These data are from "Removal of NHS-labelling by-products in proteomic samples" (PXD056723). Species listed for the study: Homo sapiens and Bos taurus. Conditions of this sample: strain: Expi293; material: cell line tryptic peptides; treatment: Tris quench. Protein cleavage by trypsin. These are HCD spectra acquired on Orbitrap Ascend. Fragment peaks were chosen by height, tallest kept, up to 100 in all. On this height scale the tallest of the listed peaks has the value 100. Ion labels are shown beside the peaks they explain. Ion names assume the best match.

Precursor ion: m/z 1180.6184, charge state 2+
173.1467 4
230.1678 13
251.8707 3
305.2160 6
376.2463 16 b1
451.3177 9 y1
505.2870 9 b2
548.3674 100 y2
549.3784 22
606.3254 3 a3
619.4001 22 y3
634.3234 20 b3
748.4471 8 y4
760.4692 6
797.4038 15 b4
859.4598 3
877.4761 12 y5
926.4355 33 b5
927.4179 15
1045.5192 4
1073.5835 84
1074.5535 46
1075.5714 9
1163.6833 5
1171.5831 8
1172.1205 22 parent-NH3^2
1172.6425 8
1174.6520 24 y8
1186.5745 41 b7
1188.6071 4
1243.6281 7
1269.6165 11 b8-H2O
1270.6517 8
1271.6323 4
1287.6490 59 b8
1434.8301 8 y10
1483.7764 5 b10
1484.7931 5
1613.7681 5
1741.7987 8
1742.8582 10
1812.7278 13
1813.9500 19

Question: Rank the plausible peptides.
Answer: [TMTpro]-AEEYEFLTPVEEAPK[TMTpro]
Chance of being right: 99%
Other candidates: nothing close

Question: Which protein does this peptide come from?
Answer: Rho GDP-dissociation inhibitor 1 (ARHGDIA, P52565, Homo sapiens), residues 153 to 167.

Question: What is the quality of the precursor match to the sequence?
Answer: theoretical_mz=1180.6295; error=-9.4 ppm.

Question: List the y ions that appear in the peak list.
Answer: y1, y2, y3, y4, y5, y8 and y10.